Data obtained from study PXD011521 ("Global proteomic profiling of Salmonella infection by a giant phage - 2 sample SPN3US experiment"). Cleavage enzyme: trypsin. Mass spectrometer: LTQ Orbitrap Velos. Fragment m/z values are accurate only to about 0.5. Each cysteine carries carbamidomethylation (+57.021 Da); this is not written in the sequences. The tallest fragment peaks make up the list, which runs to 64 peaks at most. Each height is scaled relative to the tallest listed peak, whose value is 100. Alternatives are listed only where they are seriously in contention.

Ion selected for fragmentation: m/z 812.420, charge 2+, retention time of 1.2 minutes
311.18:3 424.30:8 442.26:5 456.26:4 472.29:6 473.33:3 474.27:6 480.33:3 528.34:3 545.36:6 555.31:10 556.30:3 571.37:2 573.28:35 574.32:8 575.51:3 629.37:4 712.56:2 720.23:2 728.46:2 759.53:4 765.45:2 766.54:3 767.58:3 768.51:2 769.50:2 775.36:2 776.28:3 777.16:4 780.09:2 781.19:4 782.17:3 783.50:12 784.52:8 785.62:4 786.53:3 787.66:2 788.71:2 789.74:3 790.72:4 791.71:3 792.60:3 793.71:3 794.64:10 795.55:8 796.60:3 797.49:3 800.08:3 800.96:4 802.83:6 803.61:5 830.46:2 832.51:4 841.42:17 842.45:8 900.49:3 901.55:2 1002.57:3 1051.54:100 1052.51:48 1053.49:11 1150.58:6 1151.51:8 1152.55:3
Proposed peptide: ALMSAVPIPDPDLER (fairly confident)
Mods: none; Elemental formula: C71H118N18O23S; Bond coverage: 4 of 14; Precursor neutral mass: 1622.825 Da; Order not fixed by the main ion series: A1-A5, P7-I8, P9-D10, P11-R15
Interpreted peaks:
b5-H2O 456.26
b5 474.27
a6 545.36
b6-H2O 555.31
b6 573.28
b6 iso1 574.32
y5 629.37
b8-H2O 765.45
b8 783.50
b8 iso1 784.52
y7 841.42
y7 iso1 842.45
y9 1051.54
y9 iso1 1052.51
y10 1150.58